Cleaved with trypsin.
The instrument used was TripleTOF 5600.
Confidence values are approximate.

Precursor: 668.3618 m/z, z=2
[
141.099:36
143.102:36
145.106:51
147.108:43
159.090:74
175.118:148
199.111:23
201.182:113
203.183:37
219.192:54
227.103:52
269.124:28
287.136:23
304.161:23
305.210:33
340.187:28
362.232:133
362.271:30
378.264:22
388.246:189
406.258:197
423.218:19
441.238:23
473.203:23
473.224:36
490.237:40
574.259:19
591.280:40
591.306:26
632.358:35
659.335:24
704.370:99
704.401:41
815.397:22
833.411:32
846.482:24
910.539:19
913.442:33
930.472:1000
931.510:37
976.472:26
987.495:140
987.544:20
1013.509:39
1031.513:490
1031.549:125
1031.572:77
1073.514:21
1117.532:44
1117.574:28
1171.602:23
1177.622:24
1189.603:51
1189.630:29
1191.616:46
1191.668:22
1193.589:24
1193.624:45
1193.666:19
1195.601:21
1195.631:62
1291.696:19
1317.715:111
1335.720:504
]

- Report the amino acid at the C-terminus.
  Residue: arginine (R).

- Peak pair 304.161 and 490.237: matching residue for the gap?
  It works out to 186.076, which fits tryptophan (W) (residue mass 186.079).

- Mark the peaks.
  159.090 = immonium W, 175.118 = y1, 287.136 = y2-NH3, 304.161 = y2, 305.210 = whole tag, 340.187 = internal PEL, 378.264 = a1, 406.258 = b1, 490.237 = y3, 574.259 = y4-NH3, 591.280 = y4, 632.358 = b3, 704.370 = y5, 815.397 = y6-H2O, 833.411 = y6, 846.482 = b5, 913.442 = y7-NH3, 930.472 = y7, 1335.720 = parent

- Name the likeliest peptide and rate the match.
  (+304.21)-TPELTWER
Confidence in the match: 0.99
Runners-up: none

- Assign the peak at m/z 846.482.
  The peak at m/z 846.482 comes from b5, that is, the first 5 residues (TPELT), charge 1+.

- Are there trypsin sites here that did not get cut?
  No site was missed.

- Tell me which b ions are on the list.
  b1, b3 and b5.

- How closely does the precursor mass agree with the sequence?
  By calculation the m/z is 668.3641, which means an error of -3.5 ppm.